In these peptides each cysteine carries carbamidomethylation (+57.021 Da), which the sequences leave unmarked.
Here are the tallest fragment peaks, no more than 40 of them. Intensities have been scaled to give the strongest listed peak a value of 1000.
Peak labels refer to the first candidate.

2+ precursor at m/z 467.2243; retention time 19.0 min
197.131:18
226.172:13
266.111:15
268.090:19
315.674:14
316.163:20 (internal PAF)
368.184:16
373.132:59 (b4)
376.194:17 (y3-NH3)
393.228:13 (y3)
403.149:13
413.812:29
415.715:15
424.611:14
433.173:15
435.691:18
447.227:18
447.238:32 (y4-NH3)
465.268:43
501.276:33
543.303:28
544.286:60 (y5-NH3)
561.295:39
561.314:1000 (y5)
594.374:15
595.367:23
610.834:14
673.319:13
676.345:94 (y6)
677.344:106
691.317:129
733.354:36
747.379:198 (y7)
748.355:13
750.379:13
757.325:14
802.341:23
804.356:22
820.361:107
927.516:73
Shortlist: {"DAADPAFAR": "99%"}
Mass error: -1.2 ppm | Explained intensity: 61% | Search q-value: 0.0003 | From protein: Vegetatible incompatibility protein HET-E-1 (CCNA_00326, A0A0H3C517) | Residues: 119-127 | Measured neutral mass: 932.434 Da

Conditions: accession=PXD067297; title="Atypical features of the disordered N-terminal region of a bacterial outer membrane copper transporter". In terms of species, the sample is from Caulobacter vibrioides NA1000. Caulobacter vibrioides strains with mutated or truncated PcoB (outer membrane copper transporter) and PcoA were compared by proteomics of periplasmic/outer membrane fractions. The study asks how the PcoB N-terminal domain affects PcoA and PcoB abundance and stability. Conditions of this sample: strain: NA1000; medium: PYE. Proteins were subjected to digestion with trypsin. What were the spectra measured on? timsTOF Pro.